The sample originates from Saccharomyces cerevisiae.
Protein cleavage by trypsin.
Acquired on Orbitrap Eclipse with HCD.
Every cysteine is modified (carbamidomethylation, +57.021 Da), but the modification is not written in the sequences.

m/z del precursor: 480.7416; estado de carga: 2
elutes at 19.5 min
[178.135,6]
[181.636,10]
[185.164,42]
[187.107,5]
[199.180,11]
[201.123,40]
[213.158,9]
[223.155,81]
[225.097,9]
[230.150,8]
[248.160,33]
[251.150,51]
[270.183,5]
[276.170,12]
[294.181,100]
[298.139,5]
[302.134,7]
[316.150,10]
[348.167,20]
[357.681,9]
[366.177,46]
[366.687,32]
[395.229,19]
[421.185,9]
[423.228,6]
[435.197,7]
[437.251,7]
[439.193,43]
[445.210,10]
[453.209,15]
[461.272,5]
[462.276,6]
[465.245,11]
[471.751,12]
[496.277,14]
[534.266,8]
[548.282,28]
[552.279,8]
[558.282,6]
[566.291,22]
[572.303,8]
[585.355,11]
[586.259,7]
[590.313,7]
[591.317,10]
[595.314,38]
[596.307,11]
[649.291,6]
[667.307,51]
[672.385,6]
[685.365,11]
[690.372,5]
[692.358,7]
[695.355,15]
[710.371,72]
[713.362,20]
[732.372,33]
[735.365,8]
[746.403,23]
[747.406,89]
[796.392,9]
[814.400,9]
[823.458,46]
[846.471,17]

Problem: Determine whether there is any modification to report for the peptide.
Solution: The answer is no.

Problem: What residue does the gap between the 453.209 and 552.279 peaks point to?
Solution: Observed 99.070, residue mass 99.068, matched to valine (V).

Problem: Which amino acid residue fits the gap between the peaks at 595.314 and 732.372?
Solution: The observed gap, 137.058, agrees with the residue mass of histidine (H), 137.059.

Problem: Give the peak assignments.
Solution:
294.181,y2 +FK
595.314,y5 +SVD
732.372,y6 +H
366.687,y6(2+)
423.228,y7(2+) +L
366.177,b3 +DLH
453.209,b4 +S
552.279,b5 +V
667.307,b6 +D
276.170,y2-H2O
357.681,y6-H2O(2+)
348.167,b3-H2O
435.197,b4-H2O
534.266,b5-H2O
649.291,b6-H2O
201.123,a2
302.134,SVD internal
437.251,LHSV internal
439.193,HSVD internal

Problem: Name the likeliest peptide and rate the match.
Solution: DLHSVDFK (99%)

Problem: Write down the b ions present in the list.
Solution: b3, b4, b5 and b6.